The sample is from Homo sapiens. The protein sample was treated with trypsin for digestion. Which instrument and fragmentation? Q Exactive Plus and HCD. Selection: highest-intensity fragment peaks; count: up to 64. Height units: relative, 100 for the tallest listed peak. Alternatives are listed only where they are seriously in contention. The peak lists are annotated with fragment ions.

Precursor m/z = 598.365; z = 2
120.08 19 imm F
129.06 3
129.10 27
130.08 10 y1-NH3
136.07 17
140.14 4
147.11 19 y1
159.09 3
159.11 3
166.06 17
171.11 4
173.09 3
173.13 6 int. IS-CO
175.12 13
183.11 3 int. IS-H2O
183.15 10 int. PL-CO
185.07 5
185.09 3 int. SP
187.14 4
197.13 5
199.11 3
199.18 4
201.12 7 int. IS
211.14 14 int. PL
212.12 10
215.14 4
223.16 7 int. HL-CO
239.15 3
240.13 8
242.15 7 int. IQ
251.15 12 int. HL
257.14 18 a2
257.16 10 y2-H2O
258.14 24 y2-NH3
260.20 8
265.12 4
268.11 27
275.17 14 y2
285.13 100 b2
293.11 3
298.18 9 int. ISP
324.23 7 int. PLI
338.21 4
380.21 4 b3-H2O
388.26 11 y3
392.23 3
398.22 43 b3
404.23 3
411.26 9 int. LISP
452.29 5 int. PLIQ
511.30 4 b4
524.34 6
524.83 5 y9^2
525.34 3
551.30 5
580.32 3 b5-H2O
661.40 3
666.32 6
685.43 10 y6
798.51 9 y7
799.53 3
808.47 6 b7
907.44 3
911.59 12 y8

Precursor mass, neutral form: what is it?
The calculation (m/z − 1.00728) × 2 returns 1194.715 Da.

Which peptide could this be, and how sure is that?
FHLISPLIQK - 99%

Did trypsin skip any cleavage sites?
It has none.